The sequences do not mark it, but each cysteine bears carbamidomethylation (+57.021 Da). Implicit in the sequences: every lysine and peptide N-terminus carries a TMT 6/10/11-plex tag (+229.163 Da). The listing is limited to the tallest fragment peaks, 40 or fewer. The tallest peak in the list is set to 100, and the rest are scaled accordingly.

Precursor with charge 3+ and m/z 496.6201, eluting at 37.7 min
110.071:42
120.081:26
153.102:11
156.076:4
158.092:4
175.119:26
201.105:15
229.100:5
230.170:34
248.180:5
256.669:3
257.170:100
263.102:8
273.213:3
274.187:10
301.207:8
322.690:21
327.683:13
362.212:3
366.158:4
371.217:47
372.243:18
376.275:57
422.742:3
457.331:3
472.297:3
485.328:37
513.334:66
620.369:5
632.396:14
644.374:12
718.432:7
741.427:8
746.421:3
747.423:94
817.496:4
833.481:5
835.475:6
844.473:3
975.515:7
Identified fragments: y(1) (376.275), y(2) (513.334), y(2)++ (257.170), y(3) (644.374), y(3)++ (322.690), y(4) (741.427), y(4)++ (371.217), b(1) (301.207), b(2) (372.243), b(3) (485.328), b(4) (632.396), b(5) (747.423), b(6) (844.473), b(7) (975.515), a(1) (273.213), a(3) (457.331), int. PM-CO (201.105), int. PM (229.100), int. FD (263.102), int. PMH (366.158), imm(H) (110.071), imm(F) (120.081), cleaved tag (230.170)
Leading candidate: AALFDPMHK
P(correct): 0.99
Lower-ranked matches: none close
Modified residues: only the fixed ones
Chemical formula: C63[13C]8H112N14[15N]2O16S
Calculated monoisotopic mass: 1486.8372 Da
Explained intensity: 84%
Backbone bonds with an ion: 8 of 8
Order taken from the database: none

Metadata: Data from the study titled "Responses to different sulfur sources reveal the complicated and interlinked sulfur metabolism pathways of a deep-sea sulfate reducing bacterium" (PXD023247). Taxonomy: Oceanidesulfovibrio marinus. Conditions of this sample: run type: fraction series; strain: CS1; material: cells. The proteins were cleaved with trypsin. Mass spectrometer Q Exactive Plus, fragmentation HCD.